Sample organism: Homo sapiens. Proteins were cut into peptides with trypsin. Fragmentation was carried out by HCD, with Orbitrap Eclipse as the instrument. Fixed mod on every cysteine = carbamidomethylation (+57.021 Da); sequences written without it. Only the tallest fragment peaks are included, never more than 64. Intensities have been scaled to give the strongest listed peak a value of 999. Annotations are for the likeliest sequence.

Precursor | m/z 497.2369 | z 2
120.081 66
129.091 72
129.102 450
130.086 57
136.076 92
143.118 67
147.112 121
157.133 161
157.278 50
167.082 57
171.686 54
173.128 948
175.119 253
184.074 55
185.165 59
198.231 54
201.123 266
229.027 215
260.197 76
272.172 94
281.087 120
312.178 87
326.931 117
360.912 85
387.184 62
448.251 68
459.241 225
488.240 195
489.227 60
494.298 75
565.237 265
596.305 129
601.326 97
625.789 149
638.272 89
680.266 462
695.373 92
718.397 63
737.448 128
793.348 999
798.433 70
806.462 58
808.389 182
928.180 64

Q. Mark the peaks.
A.
* 175.119 = y1 +R
* 565.237 = y4 +ECT
* 680.266 = y5 +D
* 793.348 = y6 +I
* 201.123 = b2 +TV
* 173.128 = a2

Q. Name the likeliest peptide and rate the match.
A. TVIDECTR
Certainty: 95%
Close rivals: none

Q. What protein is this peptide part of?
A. Zinc finger and BTB domain-containing protein 20 (ZBTB20, Q9HC78), residues 184 to 191.

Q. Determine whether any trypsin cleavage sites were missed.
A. Missed cleavages: none.

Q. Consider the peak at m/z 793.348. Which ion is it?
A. The peak at m/z 793.348 is the ion y6, which here means the last 6 residues (IDECTR), charge 1+.

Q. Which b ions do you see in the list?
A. b2.